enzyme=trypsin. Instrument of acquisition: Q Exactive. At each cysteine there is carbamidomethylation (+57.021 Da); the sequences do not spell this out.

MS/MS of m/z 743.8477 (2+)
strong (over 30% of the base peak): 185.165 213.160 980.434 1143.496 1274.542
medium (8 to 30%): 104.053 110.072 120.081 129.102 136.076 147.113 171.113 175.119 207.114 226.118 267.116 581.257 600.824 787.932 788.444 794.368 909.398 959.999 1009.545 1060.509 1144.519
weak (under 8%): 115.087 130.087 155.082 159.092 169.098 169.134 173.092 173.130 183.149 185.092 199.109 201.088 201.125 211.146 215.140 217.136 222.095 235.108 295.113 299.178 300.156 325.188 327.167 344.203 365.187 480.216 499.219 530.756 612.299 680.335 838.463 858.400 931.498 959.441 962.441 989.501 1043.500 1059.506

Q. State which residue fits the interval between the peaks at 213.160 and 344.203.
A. They sit 131.043 apart, and that matches methionine (M) (residue mass 131.040).

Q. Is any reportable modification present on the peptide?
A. The answer is no.

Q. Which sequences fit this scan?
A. VIMYADNVTDSMK (confidence 0.99)

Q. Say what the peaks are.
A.
* 104.053 = M immonium
* 129.102 = y1-H2O
* 130.087 = y1-NH3
* 136.076 = Y immonium
* 147.113 = y1
* 173.130 = int. VT-CO
* 185.165 = a2
* 201.125 = int. VT
* 207.114 = int. YA-CO
* 213.160 = b2
* 235.108 = int. YA
* 267.116 = int. MY-CO
* 295.113 = int. MY
* 344.203 = b3
* 365.187 = y3
* 480.216 = y4
* 581.257 = y5
* 680.335 = y6
* 794.368 = y7
* 909.398 = y8
* 962.441 = y9-H2O
* 980.434 = y9
* 1143.496 = y10
* 1274.542 = y11

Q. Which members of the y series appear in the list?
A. y1, y3, y4, y5, y6, y7, y8, y9, y10 and y11.

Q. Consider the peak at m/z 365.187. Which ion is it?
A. m/z 365.187 corresponds to y3, i.e. the last 3 residues (SMK), charge 1+.